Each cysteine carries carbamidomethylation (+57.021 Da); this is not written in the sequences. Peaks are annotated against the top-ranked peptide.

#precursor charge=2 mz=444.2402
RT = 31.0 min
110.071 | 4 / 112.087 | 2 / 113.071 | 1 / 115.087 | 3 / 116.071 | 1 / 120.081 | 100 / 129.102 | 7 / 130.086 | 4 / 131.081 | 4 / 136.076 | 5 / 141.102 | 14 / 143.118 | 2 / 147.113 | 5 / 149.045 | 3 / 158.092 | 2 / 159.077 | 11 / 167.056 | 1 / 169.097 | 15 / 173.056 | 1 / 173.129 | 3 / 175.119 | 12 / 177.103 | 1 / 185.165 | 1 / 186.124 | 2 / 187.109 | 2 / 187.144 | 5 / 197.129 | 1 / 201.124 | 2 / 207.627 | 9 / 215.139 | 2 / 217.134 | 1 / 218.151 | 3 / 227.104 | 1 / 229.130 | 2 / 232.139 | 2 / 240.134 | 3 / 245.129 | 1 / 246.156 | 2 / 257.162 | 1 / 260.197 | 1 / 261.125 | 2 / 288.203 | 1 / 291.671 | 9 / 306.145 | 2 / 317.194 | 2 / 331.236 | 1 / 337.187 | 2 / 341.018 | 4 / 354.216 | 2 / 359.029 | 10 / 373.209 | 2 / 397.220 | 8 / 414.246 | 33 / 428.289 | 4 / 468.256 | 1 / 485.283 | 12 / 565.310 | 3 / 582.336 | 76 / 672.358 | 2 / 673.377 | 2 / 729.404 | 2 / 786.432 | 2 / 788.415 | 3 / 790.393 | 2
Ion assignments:
m/z 175.12: y1
m/z 246.16: y2
m/z 317.19: y3
m/z 414.25: y4
m/z 207.63: y4++
m/z 485.28: y5
m/z 582.34: y6
m/z 291.67: y6++
m/z 729.40: y7
m/z 786.43: y8
m/z 159.08: b2
m/z 306.15: b3
m/z 158.09: y1-NH3
m/z 229.13: y2-NH3
m/z 397.22: y4-NH3
m/z 468.26: y5-NH3
m/z 565.31: y6-NH3
m/z 131.08: a2
m/z 141.10: int PA-CO
m/z 169.10: int PA
m/z 217.13: int FP-CO
m/z 240.13: int APA
m/z 245.13: int FP
m/z 337.19: int PAPA
m/z 112.09: R-NH3 immonium
m/z 120.08: F immonium
Interpretation: TGFPAPAAR (99%)
Elemental formula: C40H62N12O11
Calculated monoisotopic mass: 886.4661 Da
Intensity explained: 78%
Bond coverage: 8 of 8
Organism: Oryctolagus cuniculus
Observed mass: 886.466 Da

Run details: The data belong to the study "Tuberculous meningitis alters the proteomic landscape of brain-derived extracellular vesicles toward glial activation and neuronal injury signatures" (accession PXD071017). The biological source of the sample is Oryctolagus cuniculus. Sample conditions: material: brain-derived extracellular vesicles. Peptides were generated by digestion with trypsin. Data acquired on Orbitrap Exploris 240.